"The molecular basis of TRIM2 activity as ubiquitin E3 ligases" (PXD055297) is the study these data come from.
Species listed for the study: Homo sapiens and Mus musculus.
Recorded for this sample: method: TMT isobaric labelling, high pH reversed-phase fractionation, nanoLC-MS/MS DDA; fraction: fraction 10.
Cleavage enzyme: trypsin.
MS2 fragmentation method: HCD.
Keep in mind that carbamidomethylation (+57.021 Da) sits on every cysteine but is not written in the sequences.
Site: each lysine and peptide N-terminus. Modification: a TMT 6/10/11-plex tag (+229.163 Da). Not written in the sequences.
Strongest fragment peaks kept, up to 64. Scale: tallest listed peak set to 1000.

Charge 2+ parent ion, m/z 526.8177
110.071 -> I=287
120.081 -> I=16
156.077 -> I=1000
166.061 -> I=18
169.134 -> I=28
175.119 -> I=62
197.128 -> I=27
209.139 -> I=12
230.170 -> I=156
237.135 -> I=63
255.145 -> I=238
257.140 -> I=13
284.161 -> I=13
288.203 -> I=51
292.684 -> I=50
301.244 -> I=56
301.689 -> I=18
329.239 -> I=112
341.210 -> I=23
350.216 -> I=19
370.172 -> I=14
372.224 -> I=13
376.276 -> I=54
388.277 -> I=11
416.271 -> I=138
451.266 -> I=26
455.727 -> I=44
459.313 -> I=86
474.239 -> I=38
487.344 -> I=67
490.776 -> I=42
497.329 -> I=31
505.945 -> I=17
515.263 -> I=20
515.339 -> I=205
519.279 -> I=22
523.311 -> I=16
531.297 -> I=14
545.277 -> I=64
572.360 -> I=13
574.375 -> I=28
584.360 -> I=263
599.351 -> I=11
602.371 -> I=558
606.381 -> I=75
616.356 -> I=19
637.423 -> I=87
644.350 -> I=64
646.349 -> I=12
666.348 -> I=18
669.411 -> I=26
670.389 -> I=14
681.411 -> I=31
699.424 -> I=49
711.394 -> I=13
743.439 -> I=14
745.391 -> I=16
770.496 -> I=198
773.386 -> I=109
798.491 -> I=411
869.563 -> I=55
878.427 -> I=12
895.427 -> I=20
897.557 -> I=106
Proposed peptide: VSVSPVVH - 0.99
Calculated monoisotopic mass: 1051.6229 Da | Mass error: -1.9 ppm | Bond coverage: 7 of 7 | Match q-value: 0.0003 | Peptide ends: one end was not made by the enzyme | Stretches of unproven order: none
Matched peaks:
imm H: 110.071
y1+: 156.077
internal PV-CO: 169.134
internal PV: 197.128
cleaved tag: 230.170
y2-H2O+: 237.135
y2+: 255.145
internal VSP: 284.161
a1+: 301.244
b1+: 329.239
a2+: 388.277
b2+: 416.271
y4+: 451.266
a3+: 487.344
b3-H2O+: 497.329
b3+: 515.339
a4+: 574.375
b4-H2O+: 584.360
b4+: 602.371
b5-H2O+: 681.411
b5+: 699.424
a6+: 770.496
b6+: 798.491
a7+: 869.563
b7+: 897.557